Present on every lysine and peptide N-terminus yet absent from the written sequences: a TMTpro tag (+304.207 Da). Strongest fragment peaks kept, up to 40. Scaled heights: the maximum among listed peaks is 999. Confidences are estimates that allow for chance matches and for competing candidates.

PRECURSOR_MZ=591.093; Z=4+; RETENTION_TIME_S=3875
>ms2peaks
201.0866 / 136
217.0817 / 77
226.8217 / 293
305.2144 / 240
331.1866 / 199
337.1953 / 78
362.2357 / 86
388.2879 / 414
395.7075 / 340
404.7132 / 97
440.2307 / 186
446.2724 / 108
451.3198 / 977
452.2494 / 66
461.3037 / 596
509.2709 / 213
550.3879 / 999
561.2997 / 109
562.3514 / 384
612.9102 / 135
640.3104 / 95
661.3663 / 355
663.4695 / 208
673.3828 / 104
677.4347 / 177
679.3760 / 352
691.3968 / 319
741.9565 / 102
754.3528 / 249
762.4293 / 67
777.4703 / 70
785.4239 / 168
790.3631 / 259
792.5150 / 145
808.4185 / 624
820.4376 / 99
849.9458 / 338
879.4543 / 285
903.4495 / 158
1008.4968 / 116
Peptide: GVMSEAEEKELVK [confident, 99%]
PTMs: only the fixed ones; Chemical formula: C85[13C]21H180N18[15N]6O32S; Calculated monoisotopic mass: 2360.3443 Da; Explained intensity: 71%; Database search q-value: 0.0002; Precursor neutral mass: 2360.343 Da; Residues the ladder does not order: M3-S4
Interpreted peaks:
201.0866  internal-EA
217.0817  internal-SE
305.2144  intact tag
362.2357  b_1
451.3198  y_1
461.3037  b_2
550.3879  y_2
562.3514  internal-EK
612.9102  y_5^2
661.3663  b_4-18
663.4695  y_3
673.3828  internal-EEK-18
677.4347  y_6^2
679.3760  b_4
691.3968  internal-EEK
741.9565  y_7^2
762.4293  internal-AEEK
777.4703  y_8^2
785.4239  b_9^2
792.5150  y_4
808.4185  b_5
820.4376  internal-EEKE
849.9458  b_10^2
879.4543  b_6
1008.4968  b_7
Looks chimeric with: M[Oxidation]GMNIINDDITGR, 3+, precursor 590.63. Ions: y_4 446.2724, b_2 509.2709, y_5 561.2997, b_3 640.3104, b_4 754.3528, y_7 790.3631, y_8 903.4495

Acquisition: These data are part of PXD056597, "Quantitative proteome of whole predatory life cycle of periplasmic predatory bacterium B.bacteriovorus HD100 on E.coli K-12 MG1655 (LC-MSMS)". In terms of species, the sample is from Bdellovibrio bacteriovorus HD100. Conditions of this sample: strain: HD100 and K-12 MG1655; material: cell pellet; genotype: wild type; medium: Ca/HEPES buffer. Proteins were digested with trypsin. The experiment used Orbitrap Fusion Lumos as its mass spectrometer.